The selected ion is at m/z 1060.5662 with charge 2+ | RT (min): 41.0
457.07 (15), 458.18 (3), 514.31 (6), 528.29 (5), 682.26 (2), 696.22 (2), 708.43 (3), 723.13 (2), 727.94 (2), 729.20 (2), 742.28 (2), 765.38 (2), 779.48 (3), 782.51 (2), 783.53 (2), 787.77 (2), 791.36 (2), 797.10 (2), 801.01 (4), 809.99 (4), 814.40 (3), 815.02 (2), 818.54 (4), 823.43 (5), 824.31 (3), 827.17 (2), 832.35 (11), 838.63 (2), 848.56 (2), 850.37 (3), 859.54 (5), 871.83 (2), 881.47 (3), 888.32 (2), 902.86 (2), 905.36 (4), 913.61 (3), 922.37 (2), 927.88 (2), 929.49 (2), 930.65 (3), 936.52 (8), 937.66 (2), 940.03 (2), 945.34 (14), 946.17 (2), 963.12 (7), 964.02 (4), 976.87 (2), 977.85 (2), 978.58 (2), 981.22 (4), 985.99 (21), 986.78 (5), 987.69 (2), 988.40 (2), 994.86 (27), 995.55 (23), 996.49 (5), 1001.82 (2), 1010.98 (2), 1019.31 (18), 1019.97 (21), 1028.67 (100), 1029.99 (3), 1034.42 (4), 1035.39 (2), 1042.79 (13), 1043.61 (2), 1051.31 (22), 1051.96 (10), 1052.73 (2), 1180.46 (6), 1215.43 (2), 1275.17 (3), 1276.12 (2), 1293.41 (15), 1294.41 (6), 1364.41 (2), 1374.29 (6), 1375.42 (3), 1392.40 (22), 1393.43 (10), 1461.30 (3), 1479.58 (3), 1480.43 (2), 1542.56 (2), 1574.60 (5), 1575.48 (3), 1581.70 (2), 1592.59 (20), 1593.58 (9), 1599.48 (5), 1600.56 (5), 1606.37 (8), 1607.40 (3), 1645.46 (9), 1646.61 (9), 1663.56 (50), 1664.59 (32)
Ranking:
- ELRDNNYM[Oxidation]KIVSLAPEVL 0.99
Error: +9.2 ppm
Bond coverage: 11 of 17
Organism: Trichococcus patagoniensis
Neutral mass: 2119.118 Da
Stretches of unproven order: E1-D4, M8-K9, P15-E16
Labelled peaks: 1663.56 b14, 1664.59 b14 isotope, 994.86 b17++, 1051.31 prec-H2O++, 1392.40 b11, 1592.59 b13, 1293.41 b10, 457.07 y4, 945.34 b16++, 832.35 b14++, 1393.43 b11 isotope, 1593.58 b13 isotope, 1645.46 b14-H2O, 1606.37 y14, 1180.46 b9, 1294.41 b10 isotope, 1574.60 b13-H2O, 905.36 b7, 1607.40 y14 isotope, 1479.58 b12, 458.18 y4 isotope, 922.37 y9-H2O, 742.28 b6, 827.17 y8, 1480.43 b12 isotope

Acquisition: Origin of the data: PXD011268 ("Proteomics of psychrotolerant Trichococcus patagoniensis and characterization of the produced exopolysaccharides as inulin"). The specimen is from Trichococcus patagoniensis. The sample: strain: DSM 18806T; material: cells; treatment: growth at 0 °C; extract: French press lysate, in-gel tryptic digest; fraction: gel slice d. Proteolysis: trypsin. Fragmentation by CID; spectra measured on LTQ Orbitrap. The fragment scans are low resolution (about ±0.5 m/z).